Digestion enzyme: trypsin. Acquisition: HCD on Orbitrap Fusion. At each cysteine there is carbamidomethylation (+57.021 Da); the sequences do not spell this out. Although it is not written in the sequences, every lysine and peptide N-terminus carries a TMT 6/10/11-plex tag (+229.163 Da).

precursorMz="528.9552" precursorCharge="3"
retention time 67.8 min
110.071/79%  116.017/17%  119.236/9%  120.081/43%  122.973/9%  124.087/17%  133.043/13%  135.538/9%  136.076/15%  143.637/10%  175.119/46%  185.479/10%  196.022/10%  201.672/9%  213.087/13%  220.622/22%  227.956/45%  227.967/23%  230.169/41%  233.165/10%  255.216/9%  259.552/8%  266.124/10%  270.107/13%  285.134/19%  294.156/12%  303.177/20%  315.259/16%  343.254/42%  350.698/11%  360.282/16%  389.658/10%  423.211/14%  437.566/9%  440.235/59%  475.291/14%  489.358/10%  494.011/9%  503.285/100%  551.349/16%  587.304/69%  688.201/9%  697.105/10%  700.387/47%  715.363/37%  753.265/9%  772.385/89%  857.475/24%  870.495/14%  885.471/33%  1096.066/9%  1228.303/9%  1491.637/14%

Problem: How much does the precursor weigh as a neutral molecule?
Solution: With 1.00728 as the proton mass, (m/z − 1.00728) × 3 = 1583.844 Da.

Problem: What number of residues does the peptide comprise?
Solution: 11 residues long.

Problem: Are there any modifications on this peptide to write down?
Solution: No reportable modification.

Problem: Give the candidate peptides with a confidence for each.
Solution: LCPDGLLFHQR (prob. 99%)

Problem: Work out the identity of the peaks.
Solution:
* 503.29 = b(2)
* 772.39 = b(5)
* 110.07 = imm(H)
* 587.30 = y(4)
* 440.24 = y(3)
* 700.39 = y(5)
* 175.12 = y(1)
* 120.08 = imm(F)
* 343.25 = b(1)
* 230.17 = intact tag
* 715.36 = b(4)
* 885.47 = b(6)
* 857.48 = a(6)
* 220.62 = y(3)++
* 303.18 = y(2)
* 285.13 = int. FH
* 315.26 = a(1)
* 870.50 = y(7)
* 475.29 = a(2)
* 423.21 = y(3)-NH3
* 133.04 = imm(C(cam))
* 270.11 = int. PDG
* 213.09 = int. PD
* 294.16 = y(4)++
* 350.70 = y(5)++
* 266.12 = int. HQ

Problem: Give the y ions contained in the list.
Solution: y1, y2, y3, y4, y5 and y7.